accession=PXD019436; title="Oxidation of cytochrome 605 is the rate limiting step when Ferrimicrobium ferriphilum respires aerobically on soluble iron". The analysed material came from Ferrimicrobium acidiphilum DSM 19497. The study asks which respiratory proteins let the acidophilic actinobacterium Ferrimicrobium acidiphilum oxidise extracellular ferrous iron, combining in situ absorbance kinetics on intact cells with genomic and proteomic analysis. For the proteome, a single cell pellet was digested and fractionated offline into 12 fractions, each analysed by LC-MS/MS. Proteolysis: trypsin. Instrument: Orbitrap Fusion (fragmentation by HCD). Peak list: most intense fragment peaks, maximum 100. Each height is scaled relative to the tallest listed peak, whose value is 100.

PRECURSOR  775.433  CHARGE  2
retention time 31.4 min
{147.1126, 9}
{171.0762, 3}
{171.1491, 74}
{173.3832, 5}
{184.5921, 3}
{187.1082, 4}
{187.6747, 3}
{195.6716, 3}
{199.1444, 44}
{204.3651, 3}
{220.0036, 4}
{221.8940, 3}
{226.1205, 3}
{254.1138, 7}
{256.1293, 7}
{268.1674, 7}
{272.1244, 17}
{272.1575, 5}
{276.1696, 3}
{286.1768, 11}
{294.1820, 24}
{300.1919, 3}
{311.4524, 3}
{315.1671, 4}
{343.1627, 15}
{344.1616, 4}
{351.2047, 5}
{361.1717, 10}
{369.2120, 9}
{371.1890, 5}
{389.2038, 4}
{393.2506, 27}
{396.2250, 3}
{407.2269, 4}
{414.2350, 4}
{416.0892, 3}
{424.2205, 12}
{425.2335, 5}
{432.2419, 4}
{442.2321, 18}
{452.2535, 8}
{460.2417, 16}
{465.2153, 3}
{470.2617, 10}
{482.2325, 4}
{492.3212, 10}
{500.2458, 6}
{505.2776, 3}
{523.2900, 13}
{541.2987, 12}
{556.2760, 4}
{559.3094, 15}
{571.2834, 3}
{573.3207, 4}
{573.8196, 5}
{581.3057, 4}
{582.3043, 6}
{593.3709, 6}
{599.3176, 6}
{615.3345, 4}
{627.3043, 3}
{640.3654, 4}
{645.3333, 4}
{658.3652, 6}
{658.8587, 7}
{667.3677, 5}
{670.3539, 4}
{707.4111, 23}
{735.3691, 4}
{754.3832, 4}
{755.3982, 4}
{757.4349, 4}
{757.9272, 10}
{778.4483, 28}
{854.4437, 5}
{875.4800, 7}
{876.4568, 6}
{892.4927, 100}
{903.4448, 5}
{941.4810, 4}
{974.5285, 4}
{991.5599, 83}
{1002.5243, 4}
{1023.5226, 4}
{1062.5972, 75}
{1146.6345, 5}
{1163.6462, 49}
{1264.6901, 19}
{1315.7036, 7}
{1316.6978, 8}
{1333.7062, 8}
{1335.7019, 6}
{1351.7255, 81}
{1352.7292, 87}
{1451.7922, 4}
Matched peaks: 147.1126 y1, 294.1820 y2, 393.2506 y3, 492.3212 y4, 593.3709 y5, 707.4111 y6, 778.4483 y7, 892.4927 y8, 991.5599 y9, 1062.5972 y10, 1163.6462 y11, 1264.6901 y12, 1351.7255 y13, 199.1444 b2, 286.1768 b3, 559.3094 b6, 276.1696 y2-H2O, 974.5285 y9-NH3, 523.2900 y10-NH3++, 573.3207 y11-H2O++, 1333.7062 y13-H2O, 667.3677 y13-H2O++, 268.1674 b3-H2O, 369.2120 b4-H2O, 470.2617 b5-H2O, 541.2987 b6-H2O, 640.3654 b7-H2O, 755.3982 b8-NH3, 171.1491 a2, 187.1082 int VS, 300.1919 int TVV, 315.1671 int NTV, 361.1717 int STTA, 389.2038 int VSTT, 414.2350 int NTVV, 573.8196 y11-H2O++ iso1, 1352.7292 y13 iso1
Best match: VVSTTAVNANTVVFK
ID confidence: 99%
Calculated monoisotopic mass: 1548.8512 Da; Backbone bonds with an ion: 13 of 14; Source protein: Bacterial extracellular solute-binding protein (FEAC_09250, A0A0D8FVB3); Protein's organism: Ferrimicrobium acidiphilum; Cleavage: one end was not made by the enzyme